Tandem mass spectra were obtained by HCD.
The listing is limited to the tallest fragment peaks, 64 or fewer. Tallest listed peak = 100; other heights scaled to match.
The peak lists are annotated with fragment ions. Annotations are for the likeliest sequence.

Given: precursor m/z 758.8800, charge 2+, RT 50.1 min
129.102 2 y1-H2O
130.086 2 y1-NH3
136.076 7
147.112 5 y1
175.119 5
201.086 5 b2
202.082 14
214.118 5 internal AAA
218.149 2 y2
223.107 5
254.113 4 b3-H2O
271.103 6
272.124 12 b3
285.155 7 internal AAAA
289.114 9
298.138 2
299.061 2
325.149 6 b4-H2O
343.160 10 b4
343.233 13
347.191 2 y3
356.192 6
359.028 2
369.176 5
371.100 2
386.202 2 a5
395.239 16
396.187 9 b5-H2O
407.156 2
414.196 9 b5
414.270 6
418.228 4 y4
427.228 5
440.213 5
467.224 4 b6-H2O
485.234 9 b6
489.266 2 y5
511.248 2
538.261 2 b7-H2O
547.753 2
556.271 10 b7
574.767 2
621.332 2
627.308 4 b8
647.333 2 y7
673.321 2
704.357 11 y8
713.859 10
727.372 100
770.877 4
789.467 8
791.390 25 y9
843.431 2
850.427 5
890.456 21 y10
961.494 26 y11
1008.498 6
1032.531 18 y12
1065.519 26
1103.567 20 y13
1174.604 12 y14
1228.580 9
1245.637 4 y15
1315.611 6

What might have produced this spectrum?
EAAAAAAAVSGSAAAEAK, probability 0.99

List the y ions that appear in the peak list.
y1, y2, y3, y4, y5, y7, y8, y9, y10, y11, y12, y13, y14 and y15.